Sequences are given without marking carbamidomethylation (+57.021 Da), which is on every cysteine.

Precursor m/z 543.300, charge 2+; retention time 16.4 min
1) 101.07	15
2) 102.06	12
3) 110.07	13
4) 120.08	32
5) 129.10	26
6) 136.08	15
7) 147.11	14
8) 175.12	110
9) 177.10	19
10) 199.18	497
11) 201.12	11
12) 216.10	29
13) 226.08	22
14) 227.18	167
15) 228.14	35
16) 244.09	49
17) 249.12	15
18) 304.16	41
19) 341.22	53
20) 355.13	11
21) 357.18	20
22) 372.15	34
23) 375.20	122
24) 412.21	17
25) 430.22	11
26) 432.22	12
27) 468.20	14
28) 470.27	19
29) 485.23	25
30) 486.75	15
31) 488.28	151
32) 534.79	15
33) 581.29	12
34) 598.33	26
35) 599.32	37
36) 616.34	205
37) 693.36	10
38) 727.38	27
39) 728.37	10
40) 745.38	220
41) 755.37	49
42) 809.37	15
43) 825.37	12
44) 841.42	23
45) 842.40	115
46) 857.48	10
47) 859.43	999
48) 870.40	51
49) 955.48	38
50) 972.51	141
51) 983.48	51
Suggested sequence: LLNEQLAER
How sure: 0.99
Formula: C46H80N14O16
Monoisotopic mass: 1084.5877 Da
Matched intensity: 89%
Backbone bonds with an ion: 8 of 8
From protein: Bifunctional aspartokinase/homoserine dehydrogenase (VC_2684, Q9KNP7)
Location: 710-718
Taxon: Vibrio cholerae
Precursor neutral mass: 1084.585 Da
Peaks accounted for: 175.12 y1, 304.16 y2, 375.20 y3, 488.28 y4, 616.34 y5, 745.38 y6, 859.43 y7, 430.22 y7²⁺, 972.51 y8, 227.18 b2, 341.22 b3, 470.27 b4, 598.33 b5, 599.32 y5-NH3, 727.38 y6-H2O, 841.42 y7-H2O, 842.40 y7-NH3, 955.48 y8-NH3, 581.29 b5-NH3, 199.18 a2, 534.79 prec-NH3²⁺, 216.10 int(NE-CO), 226.08 int(NE-H2O), 228.14 int(LN), 244.09 int(NE), 357.18 int(LNE), 372.15 int(NEQ), 485.23 int(LNEQ), 101.07 immonium Q, 102.06 immonium E

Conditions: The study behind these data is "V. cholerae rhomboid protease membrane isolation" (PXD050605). Sample origin: Vibrio cholerae O1 biovar El Tor str. N16961. Sample details: strain: N16961; material: membrane fraction; fraction: gel band 10. Proteins were cut into peptides with trypsin. The mass spectrometer was Orbitrap Fusion Lumos.